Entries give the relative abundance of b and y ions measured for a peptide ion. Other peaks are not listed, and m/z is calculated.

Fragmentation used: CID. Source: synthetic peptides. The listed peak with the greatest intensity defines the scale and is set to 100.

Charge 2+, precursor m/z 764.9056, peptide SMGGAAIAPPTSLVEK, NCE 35
219.080; 1 b2
276.101; 1 b3
276.155; 1 y2
333.123; 1 b4
375.224; 1 y3
404.160; 2 b5
435.750; 1 y8²⁺
471.269; 1 y9²⁺
475.197; 6 b6
488.308; 1 y4
575.340; 1 y5
588.281; 19 b7
627.359; 1 y13²⁺
655.869; 1 y14²⁺
659.318; 28 b8
676.388; 1 y6
721.390; 1 y15²⁺
756.371; 1 b9
773.440; 1 y7
853.424; 1 b10
870.493; 100 y8
941.530; 79 y9
954.471; 1 b11
1041.503; 1 b12
1054.614; 21 y10
1125.651; 10 y11
1154.587; 2 b13
1196.688; 1 y12
1253.656; 2 b14
1253.710; 2 y13
1310.731; 1 y14
1382.698; 1 b15

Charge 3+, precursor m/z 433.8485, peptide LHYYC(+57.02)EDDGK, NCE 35
147.113; 1 y1
160.084; 1 y3²⁺
204.134; 34 y2
207.610; 1 b3²⁺
217.598; 2 y4²⁺
251.150; 8 b2
282.119; 3 y5²⁺
289.142; 2 b4²⁺
319.161; 26 y3
362.134; 22 y6²⁺
369.157; 77 b5²⁺
414.214; 14 b3
443.666; 4 y7²⁺
491.192; 16 b7²⁺
548.706; 19 b8²⁺
563.231; 100 y5
577.216; 36 b9²⁺
577.277; 36 b4
723.261; 4 y6
737.308; 14 b5
866.350; 1 b6
981.377; 1 b7

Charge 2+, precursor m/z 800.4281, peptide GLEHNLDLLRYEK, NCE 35
276.155; 2 y2
300.155; 1 b3
390.188; 1 b7²⁺
411.248; 1 y6²⁺
437.214; 12 b4
439.219; 11 y3
503.272; 1 b9²⁺
525.303; 1 y8²⁺
551.257; 18 b5
581.322; 19 b10²⁺
582.325; 6 y9²⁺
595.320; 24 y4
650.854; 82 y10²⁺
662.854; 15 b11²⁺
664.341; 24 b6
708.404; 16 y5
715.375; 31 y11²⁺
727.375; 100 b12²⁺
771.917; 4 y12²⁺
779.368; 70 b7
821.488; 77 y6
892.452; 13 b8
936.515; 33 y7
1005.536; 19 b9
1049.599; 26 y8
1161.637; 17 b10
1163.642; 37 y9
1300.701; 6 y10
1324.701; 6 b11
1429.743; 1 y11
1453.743; 6 b12

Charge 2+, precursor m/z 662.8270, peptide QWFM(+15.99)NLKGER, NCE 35
304.162; 8 y2
315.145; 24 b2
358.706; 13 y6²⁺
361.183; 98 y3
432.224; 18 y7²⁺
462.214; 15 b3
489.278; 69 y4
505.758; 69 y8²⁺
511.250; 19 b8²⁺
598.798; 38 y9²⁺
602.362; 39 y5
609.249; 49 b4
716.405; 44 y6
723.292; 5 b5
836.376; 38 b6
863.440; 44 y7
964.471; 15 b7
1010.509; 100 y8
1021.492; 4 b8
1150.535; 24 b9
1196.588; 5 y9

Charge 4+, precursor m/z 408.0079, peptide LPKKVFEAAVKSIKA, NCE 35
166.121; 1 y3²⁺
170.123; 1 b3²⁺
209.637; 14 y4²⁺
211.144; 11 b2
215.815; 1 y6³⁺
218.150; 17 y2
234.171; 3 b4²⁺
263.173; 1 y8³⁺
273.684; 7 y5²⁺
283.705; 12 b5²⁺
306.187; 99 y9³⁺
323.218; 6 y6²⁺
331.234; 15 y3
339.239; 6 b3
355.210; 19 y10³⁺
357.239; 8 b6²⁺
358.737; 11 y7²⁺
388.233; 28 y11³⁺
394.255; 44 y8²⁺
418.266; 42 y4
421.760; 5 b7²⁺
430.931; 7 y12³⁺
433.599; 4 b12³⁺
457.279; 15 b8²⁺
458.777; 19 y9²⁺
471.294; 16 b13³⁺
473.629; 100 y13³⁺
492.797; 32 b9²⁺
513.992; 92 b14³⁺
532.311; 50 y10²⁺
542.332; 33 b10²⁺
546.361; 20 y5
566.402; 7 b5
581.845; 22 y11²⁺
606.379; 13 b11²⁺
645.429; 46 y6
645.893; 46 y12²⁺
649.895; 13 b12²⁺
706.437; 8 b13²⁺
709.940; 3 y13²⁺
713.471; 6 b6
716.466; 7 y7
758.466; 1 y14²⁺
770.485; 1 b14²⁺
787.504; 4 y8
842.513; 2 b7
913.551; 2 b8
916.546; 1 y9
984.588; 3 b9
1063.615; 1 y10
1083.656; 2 b10

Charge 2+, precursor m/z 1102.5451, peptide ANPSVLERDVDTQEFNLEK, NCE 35
370.172; 1 b4
389.239; 3 y3
469.241; 2 b5
503.282; 8 y4
541.285; 1 b10²⁺
562.267; 1 y9²⁺
582.325; 1 b6
611.801; 2 y10²⁺
649.323; 7 b12²⁺
650.351; 16 y5
669.315; 1 y11²⁺
711.367; 3 b7
713.352; 1 b13²⁺
747.365; 3 y12²⁺
777.873; 2 b14²⁺
779.393; 11 y6
811.886; 3 y13²⁺
851.408; 7 b15²⁺
867.468; 7 b8
868.429; 8 y14²⁺
907.452; 19 y7
908.429; 12 b16²⁺
917.963; 20 y15²⁺
961.479; 1 y16²⁺
964.971; 23 b17²⁺
982.495; 25 b9
1008.500; 73 y8
1010.005; 49 y17²⁺
1029.492; 8 b18²⁺
1067.027; 6 y18²⁺
1081.564; 25 b10
1123.527; 12 y9
1196.591; 100 b11
1222.595; 12 y10
1297.638; 12 b12
1337.622; 5 y11
1425.697; 16 b13
1493.723; 9 y12
1554.740; 35 b14
1622.766; 5 y13
1701.808; 15 b15
1735.850; 3 y14
1815.851; 8 b16
1834.918; 1 y15
1921.950; 1 y16
1928.935; 8 b17

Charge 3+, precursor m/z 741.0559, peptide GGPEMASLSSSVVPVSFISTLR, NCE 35
212.103; 1 b3
288.203; 1 y2
295.187; 1 y5²⁺
341.146; 4 b4
389.251; 6 y3
412.237; 2 y7²⁺
472.186; 5 b5
476.283; 11 y4
510.298; 24 y9²⁺
543.223; 11 b6
589.367; 7 y5
609.366; 6 y11²⁺
630.255; 3 b7
652.882; 4 y12²⁺
696.398; 14 y13²⁺
736.435; 2 y6
743.339; 1 b8
796.456; 1 y15²⁺
823.467; 13 y7
830.371; 9 b9
839.972; 3 y16²⁺
875.491; 5 y17²⁺
917.403; 4 b10
922.536; 5 y8
941.011; 1 y18²⁺
1004.435; 9 b11
1005.532; 6 y19²⁺
1019.588; 100 y9
1054.059; 2 y20²⁺
1082.570; 3 y21²⁺
1103.504; 6 b12
1118.657; 9 y10
1202.572; 18 b13
1304.757; 1 y12
1391.789; 1 y13
1398.693; 1 b15
1632.794; 1 b17

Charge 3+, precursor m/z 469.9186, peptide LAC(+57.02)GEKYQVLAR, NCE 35
175.119; 1 y1
180.124; 1 y3²⁺
185.128; 7 b2
246.156; 1 y2
293.687; 1 y5²⁺
330.163; 1 b6²⁺
345.159; 7 b3
359.240; 6 y3
375.219; 1 y6²⁺
402.181; 1 b4
411.694; 1 b7²⁺
439.266; 2 y7²⁺
458.309; 9 y4
475.724; 1 b8²⁺
503.788; 2 y8²⁺
525.258; 2 b9²⁺
531.223; 2 b5
532.298; 37 y9²⁺
581.800; 2 b10²⁺
586.367; 2 y5
612.314; 100 y10²⁺
617.318; 1 b11²⁺
647.832; 20 y11²⁺
659.318; 1 b6
749.430; 1 y6
822.381; 1 b7
877.525; 1 y7
950.440; 1 b8
1049.508; 1 b9

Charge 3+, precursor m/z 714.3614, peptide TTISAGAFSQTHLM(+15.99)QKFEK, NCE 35
203.103; 1 b2
212.116; 1 y3²⁺
276.155; 1 y2
276.163; 1 y4²⁺
316.187; 1 b3
340.192; 1 y5²⁺
403.219; 2 b4
413.710; 2 y6²⁺
423.224; 1 y3
470.252; 2 y7²⁺
474.256; 3 b5
531.277; 1 b6
538.781; 1 y8²⁺
551.319; 1 y4
589.305; 1 y9²⁺
602.314; 1 b7
653.335; 2 y10²⁺
658.336; 1 b13²⁺
679.377; 3 y5
696.851; 15 y11²⁺
749.383; 1 b8
770.385; 19 y12²⁺
795.883; 1 b15²⁺
805.903; 14 y13²⁺
826.413; 1 y6
834.414; 81 y14²⁺
836.415; 2 b9
869.933; 42 y15²⁺
913.449; 100 y16²⁺
933.464; 3 b17²⁺
939.497; 1 y7
964.473; 1 b10
969.991; 82 y17²⁺
997.986; 3 b18²⁺
1020.515; 2 y18²⁺
1065.521; 1 b11
1076.556; 1 y8
1202.580; 1 b12
1305.662; 1 y10
1392.694; 1 y11
1590.758; 1 b15

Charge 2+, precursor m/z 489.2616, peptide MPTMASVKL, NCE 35
229.101; 10 b2
259.171; 1 y5²⁺
260.197; 9 y2
324.691; 1 y6²⁺
330.148; 7 b3
359.265; 4 y3
375.215; 8 y7²⁺
423.714; 100 b8²⁺
423.741; 100 y8²⁺
446.297; 15 y4
461.189; 10 b4
517.334; 24 y5
532.226; 4 b5
619.258; 2 b6
648.375; 12 y6
718.326; 20 b7
749.423; 31 y7
846.421; 58 b8
846.475; 58 y8

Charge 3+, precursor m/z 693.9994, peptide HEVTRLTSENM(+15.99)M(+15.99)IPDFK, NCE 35
205.108; 1 y3²⁺
234.116; 3 b4²⁺
267.109; 7 b2
294.181; 28 y2
310.176; 1 y5²⁺
312.167; 1 b5²⁺
366.177; 2 b3
409.208; 3 y3
419.233; 2 b7²⁺
457.212; 2 y7²⁺
467.225; 1 b4
506.261; 19 y4
514.233; 7 y8²⁺
527.270; 7 b9²⁺
584.291; 5 b10²⁺
619.345; 9 y5
622.270; 4 y10²⁺
623.326; 6 b5
657.809; 12 b11²⁺
672.794; 100 y11²⁺
729.336; 4 y12²⁺
731.327; 13 b12²⁺
736.410; 3 b6
766.380; 4 y6
787.869; 32 b13²⁺
807.387; 1 y13²⁺
836.395; 3 b14²⁺
837.458; 4 b7
857.911; 4 y14²⁺
893.909; 56 b15²⁺
907.445; 33 y15²⁺
913.416; 2 y7
924.490; 4 b8
971.966; 10 y16²⁺
1027.459; 3 y8
1053.532; 5 b9
1156.501; 1 y9
1167.575; 1 b10
1243.533; 1 y10
1314.611; 1 b11
1457.665; 1 y12
1461.646; 1 b12